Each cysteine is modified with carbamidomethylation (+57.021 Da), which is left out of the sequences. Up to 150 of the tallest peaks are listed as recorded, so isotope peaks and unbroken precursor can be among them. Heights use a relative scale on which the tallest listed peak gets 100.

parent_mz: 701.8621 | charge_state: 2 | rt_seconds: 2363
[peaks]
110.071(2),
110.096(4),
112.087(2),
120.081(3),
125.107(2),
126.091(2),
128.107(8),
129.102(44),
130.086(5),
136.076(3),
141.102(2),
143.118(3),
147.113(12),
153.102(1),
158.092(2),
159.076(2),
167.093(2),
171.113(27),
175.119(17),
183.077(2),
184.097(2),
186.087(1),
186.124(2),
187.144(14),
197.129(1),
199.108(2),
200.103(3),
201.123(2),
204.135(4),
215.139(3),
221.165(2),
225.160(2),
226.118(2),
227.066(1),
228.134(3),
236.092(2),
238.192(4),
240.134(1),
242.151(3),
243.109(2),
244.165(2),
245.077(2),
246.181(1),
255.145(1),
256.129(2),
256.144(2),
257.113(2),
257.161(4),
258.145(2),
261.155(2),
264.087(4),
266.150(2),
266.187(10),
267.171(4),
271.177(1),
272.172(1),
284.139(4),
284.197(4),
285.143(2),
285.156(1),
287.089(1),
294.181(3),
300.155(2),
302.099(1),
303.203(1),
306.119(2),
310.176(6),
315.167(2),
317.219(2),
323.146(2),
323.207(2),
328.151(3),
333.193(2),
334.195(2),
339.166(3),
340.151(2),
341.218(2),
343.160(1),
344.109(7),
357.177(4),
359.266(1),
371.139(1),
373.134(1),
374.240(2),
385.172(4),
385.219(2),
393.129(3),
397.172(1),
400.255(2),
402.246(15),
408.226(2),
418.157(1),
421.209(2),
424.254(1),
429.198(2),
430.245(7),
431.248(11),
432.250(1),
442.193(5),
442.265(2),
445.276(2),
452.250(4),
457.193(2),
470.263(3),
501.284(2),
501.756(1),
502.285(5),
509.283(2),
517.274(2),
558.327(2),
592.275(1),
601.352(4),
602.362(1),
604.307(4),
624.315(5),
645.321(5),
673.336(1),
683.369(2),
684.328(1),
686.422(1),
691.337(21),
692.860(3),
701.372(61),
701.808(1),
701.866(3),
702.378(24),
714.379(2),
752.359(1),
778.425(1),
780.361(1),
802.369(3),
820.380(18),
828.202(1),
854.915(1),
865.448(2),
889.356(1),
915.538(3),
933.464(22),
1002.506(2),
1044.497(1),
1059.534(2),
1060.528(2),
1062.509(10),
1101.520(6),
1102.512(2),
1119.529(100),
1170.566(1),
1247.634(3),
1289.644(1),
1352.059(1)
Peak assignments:
m/z 112.087: immonium R-NH3
m/z 128.107: a1
m/z 158.092: y1-NH3
m/z 175.119: y1
m/z 186.124: internal KG
m/z 228.134: internal QV
m/z 257.161: y2-NH3
m/z 266.187: b2-H2O
m/z 267.171: b2-NH3
m/z 284.197: b2
m/z 300.155: internal GEL
m/z 315.167: internal KGE
m/z 323.207: b3-H2O
m/z 341.218: b3
m/z 343.160: internal DQV
m/z 385.219: y3-NH3
m/z 402.246: y3
m/z 418.157: internal SSDQ
m/z 429.198: internal GELE
m/z 442.265: a4
m/z 452.250: b4-H2O
m/z 470.263: b4
m/z 517.274: y4
m/z 604.307: y5
m/z 624.315: y11++
m/z 691.337: y6
m/z 692.860: prec-H2O++
m/z 701.866: prec++
m/z 802.369: y7-H2O
m/z 820.380: y7
m/z 933.464: y8
m/z 1044.497: y9-H2O
m/z 1062.509: y9
m/z 1101.520: y10-H2O
m/z 1119.529: y10
m/z 1247.634: y11
Best candidate: [Acetyl]-LKGELESSDQVR
Assignment confidence: very strong
Next best: n/a
Modifications: acetylation on the N-terminus
Calculated mass: 1401.7100 Da
Precursor mass error: -0.2 ppm
Share of listed intensity explained: 41%
Backbone bonds with an ion: 10 of 11
From protein: Ribosome-binding protein 1 (RRBP1, Q9P2E9)
Protein's organism: Homo sapiens
Residues whose order the peaks leave open: Q10-V11

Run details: Taxon: Homo sapiens. The sample: clinical group: histologically normal; time: adult; material: liver; extract: SDS-PAGE gel protein fractionation; method: gel fractionation, LTQ Orbitrap Elite; fraction: 05. Cleavage enzyme: trypsin. Acquired with HCD fragmentation.